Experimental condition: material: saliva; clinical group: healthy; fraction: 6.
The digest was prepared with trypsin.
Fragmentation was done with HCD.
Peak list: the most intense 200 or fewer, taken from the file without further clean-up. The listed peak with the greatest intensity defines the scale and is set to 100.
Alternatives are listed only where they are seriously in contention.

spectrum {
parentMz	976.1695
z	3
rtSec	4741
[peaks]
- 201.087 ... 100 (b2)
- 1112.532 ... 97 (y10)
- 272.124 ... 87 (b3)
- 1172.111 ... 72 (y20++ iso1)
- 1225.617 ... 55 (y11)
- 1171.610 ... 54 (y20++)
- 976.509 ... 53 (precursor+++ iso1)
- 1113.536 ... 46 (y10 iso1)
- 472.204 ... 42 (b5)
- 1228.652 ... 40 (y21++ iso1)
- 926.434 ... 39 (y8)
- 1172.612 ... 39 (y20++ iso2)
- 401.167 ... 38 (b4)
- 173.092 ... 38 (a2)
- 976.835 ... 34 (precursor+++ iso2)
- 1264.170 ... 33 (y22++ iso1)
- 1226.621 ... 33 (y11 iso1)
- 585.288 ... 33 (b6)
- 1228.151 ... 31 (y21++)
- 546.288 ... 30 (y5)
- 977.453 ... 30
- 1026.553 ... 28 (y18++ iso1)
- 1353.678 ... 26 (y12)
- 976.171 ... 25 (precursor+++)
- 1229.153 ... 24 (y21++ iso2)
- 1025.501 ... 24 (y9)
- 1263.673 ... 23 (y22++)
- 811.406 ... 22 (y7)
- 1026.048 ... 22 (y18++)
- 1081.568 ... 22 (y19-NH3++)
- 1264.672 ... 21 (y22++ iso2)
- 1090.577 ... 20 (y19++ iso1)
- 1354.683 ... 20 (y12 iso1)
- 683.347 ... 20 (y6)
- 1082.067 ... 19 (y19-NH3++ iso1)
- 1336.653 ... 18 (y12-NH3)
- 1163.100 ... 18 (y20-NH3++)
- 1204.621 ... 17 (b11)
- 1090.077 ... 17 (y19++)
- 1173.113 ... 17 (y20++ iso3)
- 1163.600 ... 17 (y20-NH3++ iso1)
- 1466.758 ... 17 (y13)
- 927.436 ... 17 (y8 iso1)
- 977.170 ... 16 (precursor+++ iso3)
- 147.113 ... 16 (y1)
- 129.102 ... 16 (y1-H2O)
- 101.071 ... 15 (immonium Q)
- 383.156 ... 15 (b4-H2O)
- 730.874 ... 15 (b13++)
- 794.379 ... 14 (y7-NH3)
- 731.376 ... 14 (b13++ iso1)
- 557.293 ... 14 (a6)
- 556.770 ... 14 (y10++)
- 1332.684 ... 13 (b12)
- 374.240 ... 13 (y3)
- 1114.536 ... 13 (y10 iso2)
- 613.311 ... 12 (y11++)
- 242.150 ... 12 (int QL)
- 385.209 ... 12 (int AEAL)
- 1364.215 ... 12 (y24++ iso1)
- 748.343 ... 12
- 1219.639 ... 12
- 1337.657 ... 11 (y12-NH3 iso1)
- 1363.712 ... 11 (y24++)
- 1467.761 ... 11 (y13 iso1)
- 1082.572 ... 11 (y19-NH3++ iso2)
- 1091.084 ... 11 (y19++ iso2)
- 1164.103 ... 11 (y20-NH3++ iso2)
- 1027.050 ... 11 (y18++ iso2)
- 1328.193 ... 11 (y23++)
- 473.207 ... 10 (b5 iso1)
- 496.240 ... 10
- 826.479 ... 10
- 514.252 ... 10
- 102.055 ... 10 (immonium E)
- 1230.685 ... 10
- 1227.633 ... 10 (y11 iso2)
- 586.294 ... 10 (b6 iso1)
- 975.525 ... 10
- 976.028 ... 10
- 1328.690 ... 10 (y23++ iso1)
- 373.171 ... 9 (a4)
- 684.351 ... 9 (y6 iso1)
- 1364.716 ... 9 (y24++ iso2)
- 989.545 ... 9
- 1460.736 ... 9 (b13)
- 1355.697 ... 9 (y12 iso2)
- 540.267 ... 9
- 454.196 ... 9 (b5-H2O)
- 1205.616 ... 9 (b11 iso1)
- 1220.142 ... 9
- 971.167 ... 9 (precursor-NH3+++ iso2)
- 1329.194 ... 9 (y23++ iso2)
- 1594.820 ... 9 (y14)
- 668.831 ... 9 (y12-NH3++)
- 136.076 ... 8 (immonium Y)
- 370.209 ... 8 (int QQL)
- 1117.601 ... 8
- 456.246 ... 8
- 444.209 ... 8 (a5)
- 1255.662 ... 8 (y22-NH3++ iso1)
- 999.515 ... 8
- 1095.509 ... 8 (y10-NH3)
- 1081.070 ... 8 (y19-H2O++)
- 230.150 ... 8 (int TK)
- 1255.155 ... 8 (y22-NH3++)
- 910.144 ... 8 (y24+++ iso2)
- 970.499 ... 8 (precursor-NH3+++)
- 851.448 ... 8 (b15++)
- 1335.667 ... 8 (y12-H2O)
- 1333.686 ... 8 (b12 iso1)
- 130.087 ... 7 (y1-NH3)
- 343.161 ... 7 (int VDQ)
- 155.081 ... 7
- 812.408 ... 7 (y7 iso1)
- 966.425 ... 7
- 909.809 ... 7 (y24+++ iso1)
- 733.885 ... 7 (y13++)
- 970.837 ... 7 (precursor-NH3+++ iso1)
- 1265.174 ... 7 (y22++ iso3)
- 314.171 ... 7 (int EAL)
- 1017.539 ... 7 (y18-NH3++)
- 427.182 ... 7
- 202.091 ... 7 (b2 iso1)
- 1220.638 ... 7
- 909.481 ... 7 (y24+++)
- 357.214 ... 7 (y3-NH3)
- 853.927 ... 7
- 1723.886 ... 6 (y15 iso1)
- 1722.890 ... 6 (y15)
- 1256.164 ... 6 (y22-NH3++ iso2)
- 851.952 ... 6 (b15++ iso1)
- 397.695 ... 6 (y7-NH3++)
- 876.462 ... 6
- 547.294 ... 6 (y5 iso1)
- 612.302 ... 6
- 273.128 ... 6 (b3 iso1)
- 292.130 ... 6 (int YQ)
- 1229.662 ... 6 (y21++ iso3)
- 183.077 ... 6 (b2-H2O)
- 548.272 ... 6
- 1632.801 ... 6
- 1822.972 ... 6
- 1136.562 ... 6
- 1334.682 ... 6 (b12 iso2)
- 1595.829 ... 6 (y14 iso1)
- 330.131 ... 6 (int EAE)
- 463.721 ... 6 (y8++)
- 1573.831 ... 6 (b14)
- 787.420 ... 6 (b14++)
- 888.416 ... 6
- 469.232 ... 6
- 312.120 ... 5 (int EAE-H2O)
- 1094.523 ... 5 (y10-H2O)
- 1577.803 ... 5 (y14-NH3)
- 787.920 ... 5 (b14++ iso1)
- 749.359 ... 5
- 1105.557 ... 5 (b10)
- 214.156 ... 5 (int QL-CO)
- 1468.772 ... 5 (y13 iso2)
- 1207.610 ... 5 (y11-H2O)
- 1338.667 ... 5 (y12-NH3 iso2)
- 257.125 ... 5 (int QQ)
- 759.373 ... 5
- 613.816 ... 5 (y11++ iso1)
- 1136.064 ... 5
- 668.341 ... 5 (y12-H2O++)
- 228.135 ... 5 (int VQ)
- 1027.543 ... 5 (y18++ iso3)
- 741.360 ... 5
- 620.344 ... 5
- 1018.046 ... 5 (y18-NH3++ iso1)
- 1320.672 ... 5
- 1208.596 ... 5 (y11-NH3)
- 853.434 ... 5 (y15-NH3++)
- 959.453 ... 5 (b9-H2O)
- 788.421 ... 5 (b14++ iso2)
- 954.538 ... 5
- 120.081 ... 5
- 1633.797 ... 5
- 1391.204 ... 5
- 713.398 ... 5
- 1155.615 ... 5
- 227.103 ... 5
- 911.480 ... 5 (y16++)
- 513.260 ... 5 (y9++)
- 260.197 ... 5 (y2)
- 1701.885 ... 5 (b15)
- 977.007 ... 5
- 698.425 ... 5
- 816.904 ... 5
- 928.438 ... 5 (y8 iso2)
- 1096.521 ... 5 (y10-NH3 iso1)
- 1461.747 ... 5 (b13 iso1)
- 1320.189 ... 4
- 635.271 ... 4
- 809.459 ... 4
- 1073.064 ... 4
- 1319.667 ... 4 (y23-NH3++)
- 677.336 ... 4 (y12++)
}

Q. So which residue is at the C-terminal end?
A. That is lysine (K).

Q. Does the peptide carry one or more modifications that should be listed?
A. No.

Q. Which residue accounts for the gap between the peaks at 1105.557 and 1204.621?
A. With a residue mass of 99.068, valine (V) matches the gap of 99.064.

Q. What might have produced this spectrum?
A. AEAEALYQTKVQQLQISVDQHGDNLK
Conf.: firm, 99%